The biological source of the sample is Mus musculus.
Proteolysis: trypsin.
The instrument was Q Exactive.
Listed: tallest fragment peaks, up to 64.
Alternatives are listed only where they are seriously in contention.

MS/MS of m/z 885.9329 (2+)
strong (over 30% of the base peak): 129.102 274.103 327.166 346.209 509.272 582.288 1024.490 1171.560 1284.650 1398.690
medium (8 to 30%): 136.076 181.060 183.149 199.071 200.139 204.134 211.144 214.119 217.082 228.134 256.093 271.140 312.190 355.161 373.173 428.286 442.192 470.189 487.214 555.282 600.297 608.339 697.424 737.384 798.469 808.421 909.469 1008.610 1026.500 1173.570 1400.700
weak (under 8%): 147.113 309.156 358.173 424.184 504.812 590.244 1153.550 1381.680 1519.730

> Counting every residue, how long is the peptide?
17 residues in total.

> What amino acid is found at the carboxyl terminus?
Lysine, K.

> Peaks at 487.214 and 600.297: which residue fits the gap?
A gap of 113.083 fits leucine or isoleucine (L/I), residue mass 113.084.

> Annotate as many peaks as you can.
y1 +K: 147.113
y2 +G: 204.134
y4 +AA: 346.209
y5 +Y: 509.272
y6 +V: 608.339
y7 +E: 737.384
y8 +A: 808.421
y9 +T: 909.469
y10 +D: 1024.490
y11 +F: 1171.560
y12 +L: 1284.650
y13 +N: 1398.690
b2 +ES: 217.082
b3 +G: 274.103
b4 +V: 373.173
b5 +N: 487.214
b6 +L: 600.297
y1-H2O: 129.102
y11-H2O: 1153.550
b2-H2O: 199.071
b3-H2O: 256.093
b4-H2O: 355.161
b5-NH3: 470.189
b6-H2O: 582.288
int NL-CO: 200.139
int VN: 214.119
int NL: 228.134
int GVN: 271.140
int SGVN: 358.173
immonium Y: 136.076

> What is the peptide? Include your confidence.
ESGVNLFDTAEVYAAGK
Confidence: firm
Runners-up: -

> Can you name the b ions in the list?
b2, b3, b4, b5 and b6.

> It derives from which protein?
Voltage-gated potassium channel subunit beta-1 (Kcnab1, P63143), residues 112 to 128.

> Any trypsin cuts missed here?
Count: 0.